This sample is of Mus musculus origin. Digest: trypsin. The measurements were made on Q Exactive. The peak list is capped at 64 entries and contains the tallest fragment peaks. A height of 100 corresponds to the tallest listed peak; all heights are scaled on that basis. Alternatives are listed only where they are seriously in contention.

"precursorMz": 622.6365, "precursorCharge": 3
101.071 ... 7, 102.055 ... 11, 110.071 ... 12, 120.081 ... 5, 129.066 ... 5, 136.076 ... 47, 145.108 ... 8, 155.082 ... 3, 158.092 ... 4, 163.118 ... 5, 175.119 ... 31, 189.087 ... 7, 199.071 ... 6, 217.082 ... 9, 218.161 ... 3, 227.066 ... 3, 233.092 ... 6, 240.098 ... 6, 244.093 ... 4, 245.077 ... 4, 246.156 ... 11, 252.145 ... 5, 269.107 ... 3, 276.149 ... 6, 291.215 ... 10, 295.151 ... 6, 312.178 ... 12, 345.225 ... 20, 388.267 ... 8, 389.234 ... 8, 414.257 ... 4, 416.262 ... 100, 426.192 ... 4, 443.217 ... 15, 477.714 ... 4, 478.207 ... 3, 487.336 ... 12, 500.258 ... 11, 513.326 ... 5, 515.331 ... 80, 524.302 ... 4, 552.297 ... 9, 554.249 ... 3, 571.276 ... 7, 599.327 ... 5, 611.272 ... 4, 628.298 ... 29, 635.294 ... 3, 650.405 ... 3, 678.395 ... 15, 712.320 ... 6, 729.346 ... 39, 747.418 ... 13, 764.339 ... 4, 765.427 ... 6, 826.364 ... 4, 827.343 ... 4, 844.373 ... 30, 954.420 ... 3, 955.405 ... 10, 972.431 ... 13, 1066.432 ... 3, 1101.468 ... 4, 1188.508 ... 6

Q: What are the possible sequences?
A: [iTRAQ4plex]-TVAVYSEQDTGQMHR - high, 99%

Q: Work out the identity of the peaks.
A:
m/z 416.262: b3
m/z 515.331: b4
m/z 136.076: Imm-Y
m/z 729.346: y6
m/z 175.119: y1
m/z 844.373: y7
m/z 628.298: y5
m/z 345.225: b2
m/z 678.395: b5
m/z 443.217: y3
m/z 972.431: y8
m/z 747.418: b6-18
m/z 110.071: Imm-H
m/z 487.336: a4
m/z 312.178: y2
m/z 246.156: b1
m/z 102.055: Imm-E
m/z 955.405: y8-17
m/z 217.082: internal-SE
m/z 388.267: a3
m/z 145.108: whole tag
m/z 101.071: Imm-Q
m/z 571.276: y4
m/z 189.087: internal-SE-28
m/z 295.151: y2-17
m/z 1188.508: y10
m/z 765.427: b6
m/z 199.071: internal-SE-18
m/z 712.320: y6-17
m/z 611.272: y5-17
m/z 426.192: y3-17
m/z 244.093: internal-QD
m/z 826.364: y7-18
m/z 158.092: y1-17
m/z 1101.468: y9
m/z 477.714: y8-18^2
m/z 827.343: y7-17
m/z 218.161: a1
m/z 478.207: y8-17^2
m/z 269.107: internal-MH
m/z 554.249: y4-17
m/z 954.420: y8-18

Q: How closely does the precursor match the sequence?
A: Error in ppm: +0.9 (calculated m/z 622.6359).

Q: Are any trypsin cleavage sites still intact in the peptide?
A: None.